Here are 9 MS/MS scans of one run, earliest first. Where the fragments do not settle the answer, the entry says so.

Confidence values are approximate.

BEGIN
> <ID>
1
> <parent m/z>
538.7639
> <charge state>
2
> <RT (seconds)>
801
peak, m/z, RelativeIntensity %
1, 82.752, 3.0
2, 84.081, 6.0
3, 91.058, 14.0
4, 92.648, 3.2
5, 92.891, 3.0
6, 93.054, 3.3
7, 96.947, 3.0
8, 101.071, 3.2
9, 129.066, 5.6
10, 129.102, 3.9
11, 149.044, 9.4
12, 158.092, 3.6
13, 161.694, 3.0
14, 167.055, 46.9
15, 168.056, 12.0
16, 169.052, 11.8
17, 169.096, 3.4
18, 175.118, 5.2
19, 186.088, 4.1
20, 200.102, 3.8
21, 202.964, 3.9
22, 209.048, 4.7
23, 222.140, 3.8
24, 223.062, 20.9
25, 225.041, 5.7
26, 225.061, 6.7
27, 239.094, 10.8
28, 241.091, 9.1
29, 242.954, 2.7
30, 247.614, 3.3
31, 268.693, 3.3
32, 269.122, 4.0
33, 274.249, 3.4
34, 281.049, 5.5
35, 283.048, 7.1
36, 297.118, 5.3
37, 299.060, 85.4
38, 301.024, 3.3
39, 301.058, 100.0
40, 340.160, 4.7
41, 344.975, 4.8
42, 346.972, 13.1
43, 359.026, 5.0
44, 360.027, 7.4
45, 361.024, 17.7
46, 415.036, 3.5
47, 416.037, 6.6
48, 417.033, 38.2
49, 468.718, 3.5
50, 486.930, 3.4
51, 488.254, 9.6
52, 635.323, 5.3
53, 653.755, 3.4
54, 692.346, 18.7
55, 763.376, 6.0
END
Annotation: 175.118 -> y1 +R; 488.254 -> y4 +GQQ; 635.323 -> y5 +F; 692.346 -> y6 +G; 763.376 -> y7 +A; 129.066 -> b2 +AG; 200.102 -> b3 +A; 158.092 -> y1-NH3; 297.118 -> b4-NH3; 101.071 -> a2
Top candidate: AGANAGFGQQR 0.90
Matched intensity: 11%; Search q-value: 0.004; Specificity: one end was not made by the enzyme

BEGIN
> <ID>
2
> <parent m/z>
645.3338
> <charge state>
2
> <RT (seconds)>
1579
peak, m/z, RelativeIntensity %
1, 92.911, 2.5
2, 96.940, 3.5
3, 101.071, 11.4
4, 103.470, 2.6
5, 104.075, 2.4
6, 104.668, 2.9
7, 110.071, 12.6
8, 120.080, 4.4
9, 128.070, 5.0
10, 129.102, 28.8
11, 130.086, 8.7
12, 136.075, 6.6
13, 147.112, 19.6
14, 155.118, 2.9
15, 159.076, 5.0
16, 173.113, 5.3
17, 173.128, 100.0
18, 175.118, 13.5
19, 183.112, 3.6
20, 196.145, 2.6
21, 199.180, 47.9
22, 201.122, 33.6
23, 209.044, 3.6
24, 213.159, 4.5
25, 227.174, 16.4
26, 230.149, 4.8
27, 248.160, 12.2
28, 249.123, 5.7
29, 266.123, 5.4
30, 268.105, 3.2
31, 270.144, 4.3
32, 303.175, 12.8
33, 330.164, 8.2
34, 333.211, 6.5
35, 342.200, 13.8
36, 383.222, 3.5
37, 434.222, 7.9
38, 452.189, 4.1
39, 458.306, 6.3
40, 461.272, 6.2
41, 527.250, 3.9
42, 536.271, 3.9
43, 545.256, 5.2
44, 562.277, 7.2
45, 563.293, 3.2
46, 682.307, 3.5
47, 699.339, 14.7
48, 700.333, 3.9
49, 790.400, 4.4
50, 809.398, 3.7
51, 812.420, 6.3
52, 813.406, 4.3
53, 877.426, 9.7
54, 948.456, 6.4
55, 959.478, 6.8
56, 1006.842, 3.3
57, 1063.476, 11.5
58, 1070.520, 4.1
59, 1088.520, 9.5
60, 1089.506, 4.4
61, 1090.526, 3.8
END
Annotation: 147.112 -> y1 +K; 248.160 -> y2 +T; 434.222 -> y4 +GE; 562.277 -> y5 +Q; 699.339 -> y6 +H; 812.420 -> y7 +L; 959.478 -> y8 +F; 1088.520 -> y9 +E; 201.122 -> b2 +TV; 330.164 -> b3 +E; 129.102 -> y1-H2O; 130.086 -> y1-NH3; 230.149 -> y2-H2O; 545.256 -> y5-NH3; 682.307 -> y6-NH3; 1070.520 -> y9-H2O; 183.112 -> b2-H2O; 173.128 -> a2; 266.123 -> internal HQ; 452.189 -> internal HQGE; 101.071 -> Imm-Q; 110.071 -> Imm-H; 120.080 -> Imm-F
Top candidate: TVEFLHQGETK with an M+1 precursor 0.90
Matched intensity: 56%; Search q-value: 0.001

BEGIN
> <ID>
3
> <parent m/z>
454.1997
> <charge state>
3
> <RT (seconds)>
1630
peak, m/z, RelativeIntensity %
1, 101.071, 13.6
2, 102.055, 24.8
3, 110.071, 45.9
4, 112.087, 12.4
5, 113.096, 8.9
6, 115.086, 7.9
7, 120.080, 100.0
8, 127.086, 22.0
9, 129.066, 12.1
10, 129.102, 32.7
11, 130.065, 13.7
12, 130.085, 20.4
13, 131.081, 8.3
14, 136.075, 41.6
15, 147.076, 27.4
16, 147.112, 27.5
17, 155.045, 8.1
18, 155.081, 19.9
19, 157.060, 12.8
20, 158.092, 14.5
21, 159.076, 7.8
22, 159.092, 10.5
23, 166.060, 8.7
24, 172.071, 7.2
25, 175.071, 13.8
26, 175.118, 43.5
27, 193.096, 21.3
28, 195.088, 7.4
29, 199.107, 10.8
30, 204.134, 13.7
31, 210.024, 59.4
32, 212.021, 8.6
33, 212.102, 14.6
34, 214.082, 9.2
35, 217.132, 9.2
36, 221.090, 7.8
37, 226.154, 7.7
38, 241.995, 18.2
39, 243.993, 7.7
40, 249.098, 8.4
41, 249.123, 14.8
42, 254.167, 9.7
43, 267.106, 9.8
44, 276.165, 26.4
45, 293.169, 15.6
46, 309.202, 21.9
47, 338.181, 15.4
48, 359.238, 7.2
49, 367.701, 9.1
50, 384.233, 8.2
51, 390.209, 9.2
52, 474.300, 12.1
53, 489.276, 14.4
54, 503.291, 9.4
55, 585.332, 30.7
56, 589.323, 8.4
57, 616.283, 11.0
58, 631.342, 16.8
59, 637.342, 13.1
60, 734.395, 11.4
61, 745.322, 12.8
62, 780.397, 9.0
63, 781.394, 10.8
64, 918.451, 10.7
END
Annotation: 147.112 -> y1 +K; 204.134 -> y2 +G; 175.071 -> b2 +SS; 616.283 -> b6; 745.322 -> b7 +E; 129.102 -> y1-H2O; 130.085 -> y1-NH3; 157.060 -> b2-H2O; 214.082 -> b3-H2O; 147.076 -> a2; 102.055 -> Imm-E; 110.071 -> Imm-H; 159.092 -> Imm-W
Top candidate: SSGPTWEGHSMGK 0.80

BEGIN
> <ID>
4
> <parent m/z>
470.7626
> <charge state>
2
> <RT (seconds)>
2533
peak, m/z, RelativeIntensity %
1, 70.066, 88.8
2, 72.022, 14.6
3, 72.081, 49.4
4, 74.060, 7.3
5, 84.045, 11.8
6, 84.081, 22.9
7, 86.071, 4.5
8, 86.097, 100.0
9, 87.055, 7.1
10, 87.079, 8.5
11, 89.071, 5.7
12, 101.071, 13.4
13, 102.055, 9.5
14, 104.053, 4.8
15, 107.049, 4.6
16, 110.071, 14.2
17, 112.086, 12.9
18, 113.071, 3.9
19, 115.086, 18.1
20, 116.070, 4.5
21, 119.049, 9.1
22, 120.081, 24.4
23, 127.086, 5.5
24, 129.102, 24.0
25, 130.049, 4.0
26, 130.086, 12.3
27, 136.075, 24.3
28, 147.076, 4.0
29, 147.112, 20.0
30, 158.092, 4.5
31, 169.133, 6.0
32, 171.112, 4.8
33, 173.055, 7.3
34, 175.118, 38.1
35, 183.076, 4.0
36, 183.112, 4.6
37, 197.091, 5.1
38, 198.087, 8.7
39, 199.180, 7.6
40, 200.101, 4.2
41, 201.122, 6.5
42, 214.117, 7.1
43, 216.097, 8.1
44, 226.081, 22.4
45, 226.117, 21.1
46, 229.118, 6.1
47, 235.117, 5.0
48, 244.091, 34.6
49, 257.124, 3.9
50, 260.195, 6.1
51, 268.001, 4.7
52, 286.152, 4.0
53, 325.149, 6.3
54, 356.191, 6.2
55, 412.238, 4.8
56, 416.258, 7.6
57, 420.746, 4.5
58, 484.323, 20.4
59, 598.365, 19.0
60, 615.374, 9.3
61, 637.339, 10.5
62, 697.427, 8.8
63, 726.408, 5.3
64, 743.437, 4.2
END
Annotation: 175.118 -> y1 +R; 484.323 -> y4 +PVL; 598.365 -> y5 +N; 697.427 -> y6 +V; 173.055 -> b2 +[+27.9949]-GS; 244.091 -> b3 +A; 158.092 -> y1-NH3; 226.081 -> b3-H2O; 325.149 -> b4-H2O; 216.097 -> a3; 171.112 -> internal AV; 214.117 -> internal VN; 70.066 -> Imm-P; 72.081 -> Imm-V; 86.097 -> Imm-L/I; 87.055 -> Imm-N; 112.086 -> Imm-R-NH3
Top candidate: [+27.9949]-GSAVNPVLR 0.60 or GS[+27.9949]AVNPVLR 0.20
Positional isomers that this scan does not fully resolve.

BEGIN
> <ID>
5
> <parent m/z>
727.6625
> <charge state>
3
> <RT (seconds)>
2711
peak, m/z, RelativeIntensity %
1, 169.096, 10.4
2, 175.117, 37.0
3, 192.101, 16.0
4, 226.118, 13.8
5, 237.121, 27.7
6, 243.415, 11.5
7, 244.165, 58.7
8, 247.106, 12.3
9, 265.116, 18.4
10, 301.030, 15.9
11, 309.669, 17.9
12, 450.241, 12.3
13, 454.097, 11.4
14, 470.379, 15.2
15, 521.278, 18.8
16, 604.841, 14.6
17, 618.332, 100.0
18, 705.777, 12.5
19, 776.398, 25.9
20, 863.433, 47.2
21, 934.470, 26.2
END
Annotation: 175.117 -> y1 +R; 450.241 -> y4 +AGF; 521.278 -> y5 +A; 618.332 -> y6 +P; 309.669 -> y6++; 776.398 -> y8 +SA; 863.433 -> y9 +S; 934.470 -> y10 +A; 265.116 -> b2 +YT; 247.106 -> b2-H2O; 237.121 -> a2; 169.096 -> internal AP
Top candidate: YTSGSGGTGGYGTTASSAPAAGFR 0.90
Matched intensity: 68%; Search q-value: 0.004; Specificity: one end was not made by the enzyme

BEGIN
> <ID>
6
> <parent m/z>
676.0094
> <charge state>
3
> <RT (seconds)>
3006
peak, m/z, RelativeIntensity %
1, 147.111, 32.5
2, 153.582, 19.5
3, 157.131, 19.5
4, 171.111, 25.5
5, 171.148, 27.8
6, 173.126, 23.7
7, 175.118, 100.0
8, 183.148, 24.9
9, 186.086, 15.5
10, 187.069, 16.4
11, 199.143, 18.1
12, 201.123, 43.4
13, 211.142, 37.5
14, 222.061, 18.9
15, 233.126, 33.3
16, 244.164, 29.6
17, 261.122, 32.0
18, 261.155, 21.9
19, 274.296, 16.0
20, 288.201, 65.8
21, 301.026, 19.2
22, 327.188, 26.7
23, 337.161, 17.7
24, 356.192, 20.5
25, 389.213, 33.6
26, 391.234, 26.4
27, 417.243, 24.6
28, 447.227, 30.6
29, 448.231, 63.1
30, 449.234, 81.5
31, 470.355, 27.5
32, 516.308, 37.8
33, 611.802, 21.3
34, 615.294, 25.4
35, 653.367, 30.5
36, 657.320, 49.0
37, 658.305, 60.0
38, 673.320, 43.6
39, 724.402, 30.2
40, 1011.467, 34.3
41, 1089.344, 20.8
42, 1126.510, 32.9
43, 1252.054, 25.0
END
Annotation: 175.118 -> y1 +R; 288.201 -> y2 +L; 417.243 -> y3 +E; 516.308 -> y4 +V; 653.367 -> y5 +H; 327.188 -> y5++; 724.402 -> y6 +A; 1011.467 -> y9 +N[+0.9840]GD; 1126.510 -> y10 +D; 211.142 -> b2 +LP; 356.192 -> b3-H2O; 183.148 -> a2; 389.213 -> internal PYK; 391.234 -> internal YKV
Top candidate: LPYKVVEADN[+0.9840]GDAHVELR 0.90
Matched intensity: 37%

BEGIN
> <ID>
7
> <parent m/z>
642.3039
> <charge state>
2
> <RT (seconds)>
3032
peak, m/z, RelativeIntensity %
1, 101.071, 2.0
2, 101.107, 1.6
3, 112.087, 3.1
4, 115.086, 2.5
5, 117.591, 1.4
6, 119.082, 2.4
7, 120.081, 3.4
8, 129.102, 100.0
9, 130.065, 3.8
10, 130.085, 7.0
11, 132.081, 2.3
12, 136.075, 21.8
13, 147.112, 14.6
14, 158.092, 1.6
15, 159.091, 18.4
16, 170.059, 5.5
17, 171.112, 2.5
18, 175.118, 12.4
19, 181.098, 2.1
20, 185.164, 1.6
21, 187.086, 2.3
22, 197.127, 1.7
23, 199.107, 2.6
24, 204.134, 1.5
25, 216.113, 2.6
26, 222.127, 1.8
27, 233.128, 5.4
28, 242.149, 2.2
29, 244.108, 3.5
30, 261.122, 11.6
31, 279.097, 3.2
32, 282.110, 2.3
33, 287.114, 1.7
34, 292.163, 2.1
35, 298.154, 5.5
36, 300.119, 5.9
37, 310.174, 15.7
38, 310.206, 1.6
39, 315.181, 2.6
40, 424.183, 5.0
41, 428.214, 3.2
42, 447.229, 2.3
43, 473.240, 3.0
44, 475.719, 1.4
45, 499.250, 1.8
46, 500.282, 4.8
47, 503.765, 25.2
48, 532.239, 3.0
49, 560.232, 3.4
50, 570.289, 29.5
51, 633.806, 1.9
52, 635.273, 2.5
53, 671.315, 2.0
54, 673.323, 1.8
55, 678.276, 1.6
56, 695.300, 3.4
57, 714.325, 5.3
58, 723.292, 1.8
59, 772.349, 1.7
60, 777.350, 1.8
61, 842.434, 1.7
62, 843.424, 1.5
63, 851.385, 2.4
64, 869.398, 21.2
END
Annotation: 147.112 -> y1 +K; 310.174 -> y2 +Y; 473.240 -> y3 +Y; 570.289 -> y4 +P; 772.349 -> y6 +SD; 869.398 -> y7 +P; 499.250 -> y8++ +K; 287.114 -> b2 +[+43.0058]-GW; 714.325 -> b6; 129.102 -> y1-H2O; 130.085 -> y1-NH3; 292.163 -> y2-H2O; 851.385 -> y7-H2O; 300.119 -> internal PSD; 424.183 -> internal PYY; 428.214 -> internal KPSD; 560.232 -> internal PSDPY; 723.292 -> internal PSDPYY; 101.107 -> Imm-K; 136.075 -> Imm-Y; 159.091 -> Imm-W
Top candidate: [+43.0058]-GWKPSDPYYK 0.90
Matched intensity: 64%; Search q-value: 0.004

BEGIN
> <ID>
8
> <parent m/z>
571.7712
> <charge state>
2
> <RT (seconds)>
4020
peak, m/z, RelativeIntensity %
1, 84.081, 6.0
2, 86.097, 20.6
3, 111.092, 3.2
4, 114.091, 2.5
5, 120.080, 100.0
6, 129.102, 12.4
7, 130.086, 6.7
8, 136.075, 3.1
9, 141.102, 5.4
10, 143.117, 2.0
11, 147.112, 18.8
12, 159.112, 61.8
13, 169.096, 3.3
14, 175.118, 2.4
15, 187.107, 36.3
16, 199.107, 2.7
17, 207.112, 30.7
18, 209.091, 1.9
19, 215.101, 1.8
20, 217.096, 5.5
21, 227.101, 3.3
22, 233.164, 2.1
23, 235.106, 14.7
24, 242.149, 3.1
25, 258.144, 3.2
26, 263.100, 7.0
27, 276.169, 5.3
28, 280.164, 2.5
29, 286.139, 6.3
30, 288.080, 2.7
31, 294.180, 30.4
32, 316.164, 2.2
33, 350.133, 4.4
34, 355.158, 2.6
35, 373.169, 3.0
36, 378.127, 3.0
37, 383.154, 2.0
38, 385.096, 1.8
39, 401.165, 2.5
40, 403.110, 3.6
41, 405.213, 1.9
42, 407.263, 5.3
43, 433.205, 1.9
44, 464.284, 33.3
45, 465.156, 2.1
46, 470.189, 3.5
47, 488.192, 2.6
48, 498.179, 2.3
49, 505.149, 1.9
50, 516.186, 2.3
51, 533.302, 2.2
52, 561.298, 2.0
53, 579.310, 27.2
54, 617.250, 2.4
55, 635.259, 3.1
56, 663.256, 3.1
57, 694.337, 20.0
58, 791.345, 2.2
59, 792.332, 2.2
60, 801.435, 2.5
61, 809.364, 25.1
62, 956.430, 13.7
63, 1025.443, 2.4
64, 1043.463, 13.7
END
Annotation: 147.112 -> y1 +K; 294.180 -> y2 +F; 407.263 -> y3 +L; 464.284 -> y4 +G; 579.310 -> y5 +N[+0.9840]; 694.337 -> y6 +D; 809.364 -> y7 +D; 956.430 -> y8 +F; 1043.463 -> y9 +S; 187.107 -> b2 +VS; 129.102 -> y1-H2O; 130.086 -> y1-NH3; 276.169 -> y2-H2O; 791.345 -> y7-H2O; 792.332 -> y7-NH3; 1025.443 -> y9-H2O; 169.096 -> b2-H2O; 316.164 -> b3-H2O; 159.112 -> a2; 207.112 -> internal SF-CO; 217.096 -> internal SF-H2O; 235.106 -> internal SF; 263.100 -> internal FD; 286.139 -> internal N[+0.9840]GL; 288.080 -> internal DN[+0.9840]G; 350.133 -> internal SFD; 378.127 -> internal FDD; 401.165 -> internal DN[+0.9840]GL; 403.110 -> internal DDN[+0.9840]G; 433.205 -> internal N[+0.9840]GLF; 465.156 -> internal SFDD; 84.081 -> Imm-K-NH3; 86.097 -> Imm-L/I; 120.080 -> Imm-F
Top candidate: VSFDDN[+0.9840]GLFK 0.99
Matched intensity: 87%; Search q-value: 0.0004

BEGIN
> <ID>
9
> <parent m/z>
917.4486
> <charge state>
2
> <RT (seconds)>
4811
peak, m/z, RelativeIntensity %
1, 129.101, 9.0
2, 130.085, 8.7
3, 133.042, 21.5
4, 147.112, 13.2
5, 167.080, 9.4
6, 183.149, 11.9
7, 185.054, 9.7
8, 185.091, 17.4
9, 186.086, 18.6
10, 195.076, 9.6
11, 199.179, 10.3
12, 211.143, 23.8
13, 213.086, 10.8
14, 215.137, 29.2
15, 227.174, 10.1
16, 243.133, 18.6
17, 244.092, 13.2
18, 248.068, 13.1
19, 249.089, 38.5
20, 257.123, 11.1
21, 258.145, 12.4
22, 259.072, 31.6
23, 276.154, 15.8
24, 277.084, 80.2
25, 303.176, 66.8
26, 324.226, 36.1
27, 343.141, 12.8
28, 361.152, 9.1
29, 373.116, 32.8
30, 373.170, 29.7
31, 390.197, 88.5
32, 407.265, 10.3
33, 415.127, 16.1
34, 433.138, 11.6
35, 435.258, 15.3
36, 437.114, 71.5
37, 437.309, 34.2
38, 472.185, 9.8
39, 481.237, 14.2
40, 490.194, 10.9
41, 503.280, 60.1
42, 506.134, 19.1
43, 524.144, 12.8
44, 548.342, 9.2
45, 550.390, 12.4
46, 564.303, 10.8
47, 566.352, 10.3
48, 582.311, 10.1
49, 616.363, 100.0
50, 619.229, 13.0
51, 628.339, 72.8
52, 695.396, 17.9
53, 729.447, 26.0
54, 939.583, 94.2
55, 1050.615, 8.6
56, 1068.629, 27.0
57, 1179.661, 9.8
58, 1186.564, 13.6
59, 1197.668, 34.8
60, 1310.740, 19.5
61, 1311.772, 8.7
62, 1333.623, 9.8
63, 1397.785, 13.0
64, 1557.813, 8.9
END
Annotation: 303.176 -> y2 +QR; 628.339 -> y5 +PLD; 1186.564 -> y10; 1333.623 -> y11 +F; 243.133 -> b2 +EI; 481.237 -> b5-H2O; 215.137 -> a2
Top candidate: EIANAFSELNDPLDQR with an M+2 precursor 0.55

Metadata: The sample comes from Nitrospira moscoviensis. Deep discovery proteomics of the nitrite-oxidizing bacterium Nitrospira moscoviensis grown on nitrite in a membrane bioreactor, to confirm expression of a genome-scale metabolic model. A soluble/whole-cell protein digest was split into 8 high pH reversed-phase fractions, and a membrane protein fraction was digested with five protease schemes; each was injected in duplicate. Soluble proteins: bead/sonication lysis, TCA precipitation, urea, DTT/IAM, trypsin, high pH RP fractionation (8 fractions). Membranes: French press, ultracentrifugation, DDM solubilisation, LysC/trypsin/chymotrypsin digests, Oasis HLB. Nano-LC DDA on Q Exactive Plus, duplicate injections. Sample conditions: run type: fraction series; strain: M-1; genome: NZ_CP011801.1; material: cells; medium: NOB mineral salts medium with nitrite; setting: membrane bioreactor, steady state; extract: soluble protein fraction, high pH reversed-phase fractionated; fraction: high pH fraction 3. The peptides result from digestion with trypsin.